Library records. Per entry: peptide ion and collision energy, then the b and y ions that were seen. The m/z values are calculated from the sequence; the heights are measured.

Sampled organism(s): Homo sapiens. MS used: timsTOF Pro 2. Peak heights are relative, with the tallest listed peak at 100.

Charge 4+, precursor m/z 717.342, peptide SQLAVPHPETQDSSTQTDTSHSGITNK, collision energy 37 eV
<peaks>
362.203 / 58 y3
400.219 / 36 b4
472.743 / 57 y9^2+
499.287 / 62 b5
532.309 / 100 y5
580.781 / 30 y11^2+
594.804 / 33 b11^2+
619.341 / 34 y6
644.810 / 62 y12^2+
652.318 / 35 b12^2+
695.334 / 47 y13^2+
695.833 / 45 b13^2+
733.399 / 33 b7
739.350 / 39 b14^2+
756.400 / 29 y7
782.366 / 30 y15^2+
839.879 / 45 y16^2+
843.432 / 20 y8
944.480 / 15 y9
1059.506 / 10 y10
1060.542 / 13 b10
1067.480 / 32 y20^2+
1160.554 / 38 y11
</peaks>

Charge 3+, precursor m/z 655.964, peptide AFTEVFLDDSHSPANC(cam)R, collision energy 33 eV
<peaks>
320.160 / 17 b3
335.150 / 33 y2
449.193 / 100 y3
449.203 / 46 b4
464.706 / 42 y8^2+
522.220 / 53 y9^2+
548.271 / 40 b5
579.733 / 48 y10^2+
617.282 / 56 y5
636.275 / 44 y11^2+
704.314 / 47 y6
709.810 / 34 y12^2+
759.344 / 49 y13^2+
759.349 / 39 b14^2+
823.865 / 54 y14^2+
841.373 / 34 y7
874.389 / 66 y15^2+
928.405 / 21 y8
1158.459 / 12 y10
</peaks>

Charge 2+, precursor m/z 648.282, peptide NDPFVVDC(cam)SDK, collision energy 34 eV
<peaks>
230.077 / 42 b2
327.130 / 52 b3
349.172 / 31 y3
474.198 / 45 b4
509.202 / 33 y4
573.267 / 21 b5
624.229 / 31 y5
723.298 / 100 y6
822.366 / 74 y7
969.435 / 23 y8
1066.487 / 39 y9
</peaks>

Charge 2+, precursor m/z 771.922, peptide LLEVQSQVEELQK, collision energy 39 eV
<peaks>
356.218 / 72 b3
455.286 / 56 b4
583.345 / 100 b5
646.341 / 48 y5
745.409 / 41 y6
873.468 / 20 y7
897.504 / 6 b8
960.500 / 28 y8
1026.547 / 54 b9
1088.558 / 53 y9
1316.669 / 46 y11
</peaks>

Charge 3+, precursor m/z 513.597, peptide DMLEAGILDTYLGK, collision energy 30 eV
<peaks>
317.218 / 84 y3
405.224 / 28 y7^2+
560.238 / 30 b5
581.329 / 68 y5
617.260 / 100 b6
696.356 / 61 y6
809.440 / 5 y7
979.546 / 72 y9
</peaks>

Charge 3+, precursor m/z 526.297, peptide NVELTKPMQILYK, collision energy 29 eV
<peaks>
214.119 / 35 b2
310.176 / 55 y2
343.161 / 39 b3
343.198 / 10 b6^2+
423.260 / 44 y3
510.799 / 52 y8^2+
536.344 / 31 y4
561.323 / 53 y9^2+
617.865 / 36 y10^2+
664.403 / 40 y5
682.386 / 100 y11^2+
731.921 / 42 y12^2+
892.496 / 42 y7
1020.591 / 41 y8
1121.639 / 8 y9
</peaks>

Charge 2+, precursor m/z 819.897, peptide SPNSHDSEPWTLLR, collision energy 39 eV
<peaks>
299.135 / 90 b3
386.167 / 62 b4
401.287 / 62 y3
523.226 / 75 b5
638.253 / 53 b6
725.285 / 53 b7
785.467 / 29 y6
854.328 / 50 b8
1001.541 / 100 y8
1116.568 / 23 y9
1340.659 / 29 y11
1351.591 / 57 b12
1454.702 / 11 y12
</peaks>

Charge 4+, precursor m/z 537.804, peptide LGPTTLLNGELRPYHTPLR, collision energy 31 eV
<peaks>
312.185 / 78 y5^2+
369.213 / 17 b4
385.256 / 70 y3
470.261 / 54 b5
486.303 / 41 y4
576.835 / 43 y9^2+
641.357 / 100 y10^2+
669.867 / 64 y11^2+
681.891 / 78 b13^2+
726.889 / 78 y12^2+
783.431 / 93 y13^2+
839.973 / 54 y14^2+
883.478 / 37 y7
890.497 / 54 y15^2+
941.021 / 44 y16^2+
</peaks>

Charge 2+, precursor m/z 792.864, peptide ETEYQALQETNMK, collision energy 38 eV
<peaks>
278.153 / 65 y2
392.196 / 48 y3
493.244 / 66 y4
523.203 / 43 b4
622.286 / 98 y5
651.262 / 42 b5
750.345 / 100 y6
835.383 / 36 b7
863.429 / 92 y7
934.466 / 89 y8
963.442 / 81 b8
1062.525 / 44 y9
1092.484 / 53 b9
1225.588 / 42 y10
1354.631 / 23 y11
</peaks>

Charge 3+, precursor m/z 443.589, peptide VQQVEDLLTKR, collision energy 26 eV
<peaks>
356.193 / 48 b3
373.232 / 19 y6^2+
404.262 / 83 y3
517.346 / 100 y4
615.346 / 88 y10^2+
630.430 / 43 y5
745.457 / 47 y6
812.415 / 38 b7
874.499 / 63 y7
973.568 / 57 y8
</peaks>

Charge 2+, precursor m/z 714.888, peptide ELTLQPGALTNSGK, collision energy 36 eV
<peaks>
243.134 / 22 b2
344.182 / 82 b3
405.209 / 52 y4
457.266 / 33 b4
506.257 / 41 y5
585.324 / 77 b5
619.341 / 21 y6
682.377 / 30 b6
690.378 / 29 y7
747.400 / 35 y8
844.452 / 100 y9
923.520 / 43 b9
972.511 / 23 y10
1085.595 / 39 y11
1186.643 / 19 y12
</peaks>

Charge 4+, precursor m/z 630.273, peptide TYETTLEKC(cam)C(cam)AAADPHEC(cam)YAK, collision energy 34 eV
<peaks>
265.118 / 57 b2
381.213 / 30 y3
394.161 / 62 b3
404.176 / 67 y6^2+
452.703 / 67 y7^2+
495.209 / 45 b4
510.216 / 45 y8^2+
541.244 / 100 y4
581.253 / 66 y10^2+
596.256 / 63 b5
670.286 / 35 y5
709.340 / 67 b6
807.345 / 53 y6
840.850 / 58 y14^2+
904.398 / 64 y7
905.371 / 9 y15^2+
961.913 / 39 y16^2+
1019.425 / 12 y8
1090.462 / 61 y9
1161.499 / 32 y10
</peaks>